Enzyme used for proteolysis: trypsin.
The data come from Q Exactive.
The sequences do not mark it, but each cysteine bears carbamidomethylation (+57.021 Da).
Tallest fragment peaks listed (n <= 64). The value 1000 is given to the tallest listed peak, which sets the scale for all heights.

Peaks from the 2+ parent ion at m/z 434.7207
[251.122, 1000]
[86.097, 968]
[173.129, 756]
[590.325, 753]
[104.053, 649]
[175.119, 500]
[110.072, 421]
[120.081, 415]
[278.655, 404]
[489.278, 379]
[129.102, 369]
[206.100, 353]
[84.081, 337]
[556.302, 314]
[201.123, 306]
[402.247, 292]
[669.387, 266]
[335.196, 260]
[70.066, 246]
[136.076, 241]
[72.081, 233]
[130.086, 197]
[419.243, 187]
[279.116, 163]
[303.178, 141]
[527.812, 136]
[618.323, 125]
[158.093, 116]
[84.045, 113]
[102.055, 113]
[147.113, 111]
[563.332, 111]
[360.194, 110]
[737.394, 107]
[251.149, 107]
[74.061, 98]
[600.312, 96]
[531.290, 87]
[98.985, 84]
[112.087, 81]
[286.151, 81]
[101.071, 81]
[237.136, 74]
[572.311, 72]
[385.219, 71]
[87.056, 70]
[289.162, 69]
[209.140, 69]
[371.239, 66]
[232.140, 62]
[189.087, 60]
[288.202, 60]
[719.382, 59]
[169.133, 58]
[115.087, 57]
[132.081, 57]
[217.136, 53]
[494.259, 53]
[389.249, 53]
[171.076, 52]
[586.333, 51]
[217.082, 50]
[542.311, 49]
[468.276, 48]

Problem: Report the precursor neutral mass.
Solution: First m/z − 1.00728, then × 2: 867.427 Da.

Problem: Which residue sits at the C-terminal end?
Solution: Arginine, symbol R.

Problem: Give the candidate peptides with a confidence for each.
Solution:
1) MFTSVAGR - 0.99

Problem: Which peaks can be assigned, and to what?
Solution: y1+ (175.119), y2+ (232.140), y3+ (303.178), y4+ (402.247), y5+ (489.278), y6+ (590.325), y7+ (737.394), b2+ (279.116), y1-NH3+ (158.093), y3-NH3+ (286.151), y4-NH3+ (385.219), y6-H2O+ (572.311), y7-H2O+ (719.382), y7-H2O++ (360.194), a2+ (251.122), imm V (72.081), imm T (74.061), imm M (104.053), imm R-NH3 (112.087), imm F (120.081)

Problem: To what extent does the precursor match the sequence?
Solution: Since the calculated m/z is 434.7209, the error works out to -0.5 ppm.

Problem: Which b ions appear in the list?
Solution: b2.

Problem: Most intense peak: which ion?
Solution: Peak m/z 251.122 -> a2+: the first 2 residues (MF), charge 1+, minus CO.

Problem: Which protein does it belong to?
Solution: 3-ketoacyl-CoA reductase (fabG, Q0REB9), residues 14 to 21.